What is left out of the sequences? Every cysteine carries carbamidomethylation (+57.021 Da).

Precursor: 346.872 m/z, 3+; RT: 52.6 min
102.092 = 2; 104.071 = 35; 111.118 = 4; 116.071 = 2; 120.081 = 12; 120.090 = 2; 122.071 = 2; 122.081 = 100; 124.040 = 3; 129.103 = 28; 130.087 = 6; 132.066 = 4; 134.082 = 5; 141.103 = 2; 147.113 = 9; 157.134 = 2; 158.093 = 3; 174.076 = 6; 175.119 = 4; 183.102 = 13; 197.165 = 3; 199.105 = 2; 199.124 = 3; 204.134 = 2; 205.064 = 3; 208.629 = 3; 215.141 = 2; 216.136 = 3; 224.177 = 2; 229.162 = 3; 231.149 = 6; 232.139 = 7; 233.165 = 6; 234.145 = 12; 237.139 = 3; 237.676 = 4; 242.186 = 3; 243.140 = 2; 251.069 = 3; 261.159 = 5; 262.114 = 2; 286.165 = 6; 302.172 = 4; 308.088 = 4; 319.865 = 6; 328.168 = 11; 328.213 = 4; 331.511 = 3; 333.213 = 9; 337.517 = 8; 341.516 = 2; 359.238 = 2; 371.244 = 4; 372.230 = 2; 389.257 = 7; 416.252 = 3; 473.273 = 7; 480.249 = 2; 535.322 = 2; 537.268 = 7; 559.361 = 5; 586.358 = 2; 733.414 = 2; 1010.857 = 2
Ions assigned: y1 = 147.113, y2 = 234.145, y3 = 333.213, y4 = 480.249, y5 = 537.268, b2 = 242.186, b3 = 389.257, b5 = 559.361, y1-H2O = 129.103, y1-NH3 = 130.087, y2-H2O = 216.136, y4-CH4SO = 416.252, y5-CH4SO = 473.273, y6-CH4SO = 586.358, b2-H2O = 224.177, b3-H2O = 371.244, b3-NH3 = 372.230, immonium F = 120.081
Likeliest peptide: KLFIGM[+15.9949]VSK
Certainty: secure
Elemental formula: C48H83N11O12S
Calculated monoisotopic mass: 1037.5943 Da
Cleavages seen: 7 of 8
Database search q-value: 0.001
Protein: CUGBP Elav-like family member 2 (CELF2, O95319)
Location: 133-141
Organism: Homo sapiens

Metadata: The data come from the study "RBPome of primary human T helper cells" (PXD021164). The biological source of the sample is Homo sapiens. Recorded for this sample: material: CD4+ T helper cells (TH0 culture); treatment: UV crosslinking; extract: oligo-dT RNA interactome capture eluate, RNase treated. Peptides were generated by digestion with trypsin. Spectra were recorded on Q Exactive HF using HCD fragmentation.